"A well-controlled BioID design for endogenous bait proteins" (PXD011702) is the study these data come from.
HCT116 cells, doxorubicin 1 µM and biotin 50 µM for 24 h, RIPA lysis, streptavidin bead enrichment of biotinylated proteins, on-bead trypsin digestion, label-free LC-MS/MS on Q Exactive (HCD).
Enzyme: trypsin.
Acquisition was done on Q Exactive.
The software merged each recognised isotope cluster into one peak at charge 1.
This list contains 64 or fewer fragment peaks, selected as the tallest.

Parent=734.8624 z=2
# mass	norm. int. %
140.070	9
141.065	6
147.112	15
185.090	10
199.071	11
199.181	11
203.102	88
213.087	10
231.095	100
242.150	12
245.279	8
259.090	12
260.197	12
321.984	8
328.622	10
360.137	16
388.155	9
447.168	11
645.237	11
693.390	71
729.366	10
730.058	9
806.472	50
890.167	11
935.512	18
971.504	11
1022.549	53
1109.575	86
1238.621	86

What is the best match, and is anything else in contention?
TEESSELGNYVIK
Match probability: 0.99

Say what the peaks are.
y1 at 147.11, a2 at 203.10, b2-H2O at 213.09, b2 at 231.10, int EE at 259.09, y2 at 260.20, b3 at 360.14, b4 at 447.17, b6-H2O at 645.24, y6 at 693.39, y7 at 806.47, y8 at 935.51, y9 at 1022.55, y10 at 1109.58, y11 at 1238.62

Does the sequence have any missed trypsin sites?
There are none.

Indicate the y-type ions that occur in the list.
y1, y2, y6, y7, y8, y9, y10 and y11.

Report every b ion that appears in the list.
b2, b3 and b4.

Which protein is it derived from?
YEATS domain-containing protein 2 (YEATS2, Q9ULM3), residues 1131 to 1143.